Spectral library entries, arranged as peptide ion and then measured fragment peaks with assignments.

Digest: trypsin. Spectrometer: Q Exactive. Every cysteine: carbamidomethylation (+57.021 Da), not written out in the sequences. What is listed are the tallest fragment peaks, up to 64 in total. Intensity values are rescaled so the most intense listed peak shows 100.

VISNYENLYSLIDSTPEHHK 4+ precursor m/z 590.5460
BEGIN PEAKS
173.129 24.5 IS-CO internal;
183.113 4.0 IS-H2O internal;
185.165 30.8 a2;
199.181 8.9;
200.140 6.8 NL-CO internal;
201.124 23.8 IS internal;
202.083 10.2 SN internal;
213.160 10.1 b2;
223.108 5.1 YS-CO internal;
228.134 4.1 NL internal;
229.119 5.8 ID internal;
233.092 4.9 YS-H2O internal;
251.103 5.9 YS internal;
266.161 8.3 y2-H2O;
275.125 8.0 HH internal;
276.166 4.5;
284.172 12.1 y2;
293.114 4.7 YE internal;
320.124 6.2;
346.144 10.4;
346.177 15.5 LYS-H2O internal;
364.162 6.1 PEH internal;
364.187 4.5 LYS internal;
365.145 7.2 SNY internal;
377.223 4.9;
407.157 7.9 NYE internal;
414.236 3.6 b4;
421.232 14.4 y3;
473.227 4.8;
494.190 4.1 SNYE internal;
501.222 7.3 PEHH internal;
519.233 5.3;
534.256 7.3;
574.286 4.0;
577.299 12.0 b5;
629.317 9.6 y5-H2O;
633.322 14.5;
647.327 74.3 y5;
667.269 6.6;
689.305 3.9;
704.294 4.4;
721.317 5.9;
746.406 16.6;
748.375 11.4 y6;
774.400 3.9;
775.410 8.9;
780.358 5.2;
782.360 7.3;
786.331 4.0;
803.359 5.5 b7-NH3;
804.321 7.9;
817.393 6.3 y7-H2O;
820.384 9.8 b7;
822.337 4.9;
835.407 46.4 y7;
875.439 3.6;
932.424 10.0 y8-H2O;
950.434 100.0 y8;
1045.513 5.0 y9-H2O;
1063.518 64.7 y9;
1176.603 12.2 y10;
1263.635 29.9 y11;
1426.694 8.3 y12;
1554.451 4.2
END PEAKS
Probability correct: 99%